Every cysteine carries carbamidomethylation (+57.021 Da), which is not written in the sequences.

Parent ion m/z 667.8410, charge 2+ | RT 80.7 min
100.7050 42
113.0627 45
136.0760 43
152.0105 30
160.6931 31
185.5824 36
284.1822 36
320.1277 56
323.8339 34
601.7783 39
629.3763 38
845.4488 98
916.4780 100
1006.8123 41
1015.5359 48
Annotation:
  629.3763 y6
  845.4488 y8
  916.4780 y9
  1015.5359 y10
  320.1277 b3
Best hit: ATM(ox)VASEAIGNVR [0.90]
Modified residues: oxidation on M3 | Error: +1.1 ppm | Share of listed intensity explained: 47% | Cleavages seen: 4 of 12 | Protein's organism: Physcomitrium patens | Precursor neutral mass: 1333.667 Da

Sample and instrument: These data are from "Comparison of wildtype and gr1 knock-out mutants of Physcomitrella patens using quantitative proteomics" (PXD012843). The sample originates from Physcomitrium patens. Sample details: material: protonema; treatment: high light; time: 1 h; mixed genotypes: wild type background (plastid roGFP2 sensor line) and gr1 knockout. The proteins were cleaved with trypsin. Spectra were recorded on Q Exactive using HCD fragmentation.